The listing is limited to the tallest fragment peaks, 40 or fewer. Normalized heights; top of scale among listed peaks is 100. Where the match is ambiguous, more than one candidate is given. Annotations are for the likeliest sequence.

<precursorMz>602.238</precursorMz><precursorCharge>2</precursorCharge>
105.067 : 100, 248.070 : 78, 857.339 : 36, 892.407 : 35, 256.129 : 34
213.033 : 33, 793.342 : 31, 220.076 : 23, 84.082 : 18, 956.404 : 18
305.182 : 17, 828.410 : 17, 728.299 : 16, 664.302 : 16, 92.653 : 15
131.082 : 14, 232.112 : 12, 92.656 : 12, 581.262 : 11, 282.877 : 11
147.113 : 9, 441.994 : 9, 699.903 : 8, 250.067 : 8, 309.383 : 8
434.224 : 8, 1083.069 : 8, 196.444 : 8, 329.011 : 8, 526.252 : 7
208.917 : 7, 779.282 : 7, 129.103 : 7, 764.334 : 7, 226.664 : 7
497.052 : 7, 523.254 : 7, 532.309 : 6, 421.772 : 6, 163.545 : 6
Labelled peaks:
y1 +K 147.113
y3 +GT 305.182
y4 +E 434.224
y5 +M[Oxidation] 581.262
y6 +M[Oxidation] 728.299
y7 +E 857.339
y8 +V 956.404
b2 +SC[Carbamidomethyl] 248.070
y1-H2O 129.103
y6-CH4SO 664.302
y7-CH4SO 793.342
y8-CH4SO 892.407
a2 220.076
imm K-NH3 84.082
Suggested sequence: SC[Carbamidomethyl]VEM[Oxidation]M[Oxidation]EGTK - 0.99
Mods: carbamidomethylation on C2, oxidation on M5 and oxidation on M6 | Theoretical neutral mass: 1202.4617 Da | Backbone bonds with an ion: 7 of 9 | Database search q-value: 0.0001

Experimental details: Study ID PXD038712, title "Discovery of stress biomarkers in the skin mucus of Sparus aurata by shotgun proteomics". Sample organism: Sparus aurata. The sample: material: skin mucus; treatment: hypoxia. Proteins were digested with trypsin. Spectra were acquired on Q Exactive.